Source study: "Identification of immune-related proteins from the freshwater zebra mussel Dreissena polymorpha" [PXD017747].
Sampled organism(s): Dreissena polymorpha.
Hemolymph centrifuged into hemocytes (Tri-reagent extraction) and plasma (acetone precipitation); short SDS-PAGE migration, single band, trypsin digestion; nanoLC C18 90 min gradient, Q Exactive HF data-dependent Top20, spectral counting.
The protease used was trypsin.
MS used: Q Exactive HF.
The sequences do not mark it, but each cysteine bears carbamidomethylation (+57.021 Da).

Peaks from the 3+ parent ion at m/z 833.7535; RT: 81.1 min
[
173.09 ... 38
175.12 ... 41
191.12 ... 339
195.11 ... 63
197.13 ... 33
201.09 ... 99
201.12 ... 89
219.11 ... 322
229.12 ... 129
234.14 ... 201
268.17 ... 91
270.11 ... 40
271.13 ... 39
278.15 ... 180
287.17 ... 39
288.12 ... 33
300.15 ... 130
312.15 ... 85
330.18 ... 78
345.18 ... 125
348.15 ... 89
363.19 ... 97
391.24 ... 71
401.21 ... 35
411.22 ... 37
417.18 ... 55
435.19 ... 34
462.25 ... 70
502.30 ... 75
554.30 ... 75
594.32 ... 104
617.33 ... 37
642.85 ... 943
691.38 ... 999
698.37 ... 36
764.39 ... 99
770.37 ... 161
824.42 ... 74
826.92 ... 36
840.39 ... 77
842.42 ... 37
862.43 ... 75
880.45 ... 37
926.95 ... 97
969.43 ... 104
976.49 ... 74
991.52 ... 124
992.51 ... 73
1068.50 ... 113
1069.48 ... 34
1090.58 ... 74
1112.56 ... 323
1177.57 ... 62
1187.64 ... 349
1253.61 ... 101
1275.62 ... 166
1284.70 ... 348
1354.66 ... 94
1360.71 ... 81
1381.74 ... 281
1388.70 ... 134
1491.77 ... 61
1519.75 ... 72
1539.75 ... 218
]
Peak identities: y2 at 234.14; y3 at 363.19; y4 at 462.25; y7 at 840.39; y8 at 969.43; y9 at 1068.50; y11 at 1253.61; y12 at 1354.66; y15 at 1539.75; y15++ at 770.37; y16++ at 826.92; y17++ at 862.43; y18++ at 926.95; y19++ at 976.49; b2 at 219.11; b3 at 348.15; b4 at 435.19; y3-H2O at 345.18; y3-H2O++ at 173.09; a2 at 191.12; int. AES-H2O at 270.11; int. AES at 288.12; int. VEA at 300.15
Peptide: FAESLVEAIGGATGKVECAFVESK
Conf.: 0.99
Modifications: only the fixed ones | Elemental formula: C110H175N27O37S | Precursor error: +1.0 ppm | Backbone bonds with an ion: 16 of 23 | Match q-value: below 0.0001 | From protein: Malate dehydrogenase (DPMN_015917, A0A9D4S426) | Organism: Dreissena polymorpha
Probably co-isolated: ATIPPPVNIFDEVVR [z=2] - y1 at 175.12; y4 at 502.30; y5 at 617.33; y6 at 764.39; y8 at 991.52; y9 at 1090.58; y10 at 1187.64; y11 at 1284.70; y12 at 1381.74